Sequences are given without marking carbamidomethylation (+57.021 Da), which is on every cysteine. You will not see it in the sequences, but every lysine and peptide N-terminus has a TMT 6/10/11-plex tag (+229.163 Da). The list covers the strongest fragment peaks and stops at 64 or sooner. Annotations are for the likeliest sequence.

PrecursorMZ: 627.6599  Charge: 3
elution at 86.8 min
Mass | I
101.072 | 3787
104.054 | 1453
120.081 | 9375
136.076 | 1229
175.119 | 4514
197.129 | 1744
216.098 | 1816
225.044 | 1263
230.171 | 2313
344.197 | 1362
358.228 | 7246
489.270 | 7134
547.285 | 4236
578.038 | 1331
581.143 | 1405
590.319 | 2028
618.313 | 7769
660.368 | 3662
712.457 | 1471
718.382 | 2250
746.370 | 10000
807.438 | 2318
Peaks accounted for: 101.072 (imm Q) | 104.054 (imm M) | 120.081 (imm F) | 175.119 (y1) | 216.098 (SQ internal) | 230.171 (tag ion) | 358.228 (b1) | 489.270 (b2) | 547.285 (y5) | 590.319 (a3) | 618.313 (b3) | 660.368 (y6) | 746.370 (b4) | 807.438 (y7)
Call: QMEQISQFLTAAER
Chance of being right: 0.99
Modifications: only the fixed ones; Error: -4.6 ppm; Backbone bonds with an ion: 8 of 13; Order not shown by the fragments: I5-Q7, T10-E13

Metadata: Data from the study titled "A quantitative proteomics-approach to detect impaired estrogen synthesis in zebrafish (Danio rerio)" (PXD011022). The sample is from Danio rerio. Recorded for this sample: material: testis; time: 21 days exposure. Peptides were produced with trypsin as the protease. Run on Q Exactive.